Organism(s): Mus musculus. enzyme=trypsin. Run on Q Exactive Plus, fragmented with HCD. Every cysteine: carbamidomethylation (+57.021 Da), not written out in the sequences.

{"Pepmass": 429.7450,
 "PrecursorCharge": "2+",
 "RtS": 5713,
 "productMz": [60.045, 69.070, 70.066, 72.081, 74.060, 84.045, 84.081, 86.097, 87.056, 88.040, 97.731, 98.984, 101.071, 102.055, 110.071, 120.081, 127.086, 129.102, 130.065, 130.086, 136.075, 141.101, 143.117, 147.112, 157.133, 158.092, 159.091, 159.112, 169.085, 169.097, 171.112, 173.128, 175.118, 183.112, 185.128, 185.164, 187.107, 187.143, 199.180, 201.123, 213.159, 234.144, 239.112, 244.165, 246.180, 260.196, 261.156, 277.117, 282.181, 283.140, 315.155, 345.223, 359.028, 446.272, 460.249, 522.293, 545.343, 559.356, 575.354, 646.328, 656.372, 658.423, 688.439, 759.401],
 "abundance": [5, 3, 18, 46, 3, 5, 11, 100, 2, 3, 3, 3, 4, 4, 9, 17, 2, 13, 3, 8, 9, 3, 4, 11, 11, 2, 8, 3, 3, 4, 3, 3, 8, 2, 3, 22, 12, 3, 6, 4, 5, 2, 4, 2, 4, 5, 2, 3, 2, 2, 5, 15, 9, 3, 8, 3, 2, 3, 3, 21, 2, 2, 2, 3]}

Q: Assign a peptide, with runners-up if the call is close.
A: VLWDLGR
Probability correct: 0.99

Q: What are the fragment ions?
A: imm. V at 72.08, imm. L/I at 86.10, imm. D at 88.04, internal LG-CO at 143.12, y1-NH3 at 158.09, imm. W at 159.09, internal LG at 171.11, y1 at 175.12, a2 at 185.16, b2 at 213.16, y5-NH3^2 at 315.16, y3 at 345.22, y4 at 460.25, y5 at 646.33

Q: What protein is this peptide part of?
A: Kelch repeat and BTB domain-containing protein 2 (Kbtbd2, G3X9X1), residues 571 to 577.

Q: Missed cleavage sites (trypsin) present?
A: No missed sites.

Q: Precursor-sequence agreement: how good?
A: The theoretical value, m/z 429.7452, yields a relative error of -0.6 ppm.

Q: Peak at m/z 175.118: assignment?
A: The peak at m/z 175.118 is y1: the last residue (R), charge 1+.